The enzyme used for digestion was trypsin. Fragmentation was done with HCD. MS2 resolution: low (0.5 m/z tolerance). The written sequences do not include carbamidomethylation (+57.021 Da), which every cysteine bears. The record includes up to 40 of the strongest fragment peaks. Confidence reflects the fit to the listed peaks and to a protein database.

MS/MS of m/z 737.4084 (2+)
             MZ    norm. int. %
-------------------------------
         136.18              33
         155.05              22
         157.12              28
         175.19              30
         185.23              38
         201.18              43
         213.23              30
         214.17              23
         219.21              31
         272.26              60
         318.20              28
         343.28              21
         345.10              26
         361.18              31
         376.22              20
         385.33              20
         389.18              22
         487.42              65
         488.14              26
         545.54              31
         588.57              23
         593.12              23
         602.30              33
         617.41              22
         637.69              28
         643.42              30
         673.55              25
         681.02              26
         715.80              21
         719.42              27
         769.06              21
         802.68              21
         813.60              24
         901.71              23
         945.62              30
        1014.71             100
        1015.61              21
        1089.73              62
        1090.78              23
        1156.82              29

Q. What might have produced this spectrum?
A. SLAICTLLDKPSR (0.99)

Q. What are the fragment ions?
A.
157.12,y1-H2O
175.19,y1
201.18,b2
272.26,b3
385.33,b4
487.42,y4
545.54,y9++
593.12,y10-H2O++
602.30,y5 or y10++
637.69,y11++
1089.73,y9
1090.78,y9 13C

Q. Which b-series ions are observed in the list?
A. b2, b3 and b4.

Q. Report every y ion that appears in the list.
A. y1, y4, y9 and y11.